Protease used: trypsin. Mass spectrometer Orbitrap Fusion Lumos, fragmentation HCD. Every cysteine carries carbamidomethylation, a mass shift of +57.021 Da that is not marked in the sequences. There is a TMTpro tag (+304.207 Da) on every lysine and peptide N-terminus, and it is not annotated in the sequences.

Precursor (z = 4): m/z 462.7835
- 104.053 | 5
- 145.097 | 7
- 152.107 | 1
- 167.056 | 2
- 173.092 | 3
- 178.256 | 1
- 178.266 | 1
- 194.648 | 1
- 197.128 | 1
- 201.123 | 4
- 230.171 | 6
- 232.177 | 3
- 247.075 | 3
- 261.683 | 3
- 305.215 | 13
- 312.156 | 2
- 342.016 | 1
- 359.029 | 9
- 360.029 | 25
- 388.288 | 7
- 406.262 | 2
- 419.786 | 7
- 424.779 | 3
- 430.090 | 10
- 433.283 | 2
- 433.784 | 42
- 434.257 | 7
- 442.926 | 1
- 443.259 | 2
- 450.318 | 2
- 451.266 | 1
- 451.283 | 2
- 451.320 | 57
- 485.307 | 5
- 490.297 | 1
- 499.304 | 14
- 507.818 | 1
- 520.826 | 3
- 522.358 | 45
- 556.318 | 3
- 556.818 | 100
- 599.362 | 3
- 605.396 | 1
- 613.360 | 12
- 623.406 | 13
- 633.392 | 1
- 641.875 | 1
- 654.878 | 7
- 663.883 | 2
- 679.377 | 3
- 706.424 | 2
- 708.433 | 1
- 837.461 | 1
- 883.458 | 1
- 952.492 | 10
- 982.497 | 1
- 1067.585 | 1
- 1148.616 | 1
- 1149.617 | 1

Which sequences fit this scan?
* EKMDLTAK: 0.99

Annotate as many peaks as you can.
m/z 104.05: immonium M
m/z 145.10: TA-CO internal
m/z 173.09: TA internal
m/z 247.08: MD internal
m/z 261.68: y2(2+)
m/z 305.22: tag ion
m/z 406.26: a1
m/z 424.78: b2-H2O(2+)
m/z 433.78: b2(2+)
m/z 434.26: b1
m/z 451.32: y1
m/z 490.30: b3-H2O(2+)
m/z 499.30: b3(2+)
m/z 522.36: y2
m/z 556.82: b4(2+)
m/z 605.40: y3-H2O
m/z 613.36: b5(2+)
m/z 623.41: y3
m/z 654.88: b6-H2O(2+)
m/z 663.88: b6(2+)
m/z 679.38: KMD internal

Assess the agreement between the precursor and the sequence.
Calculated m/z: 462.7825; error: +2.2 ppm.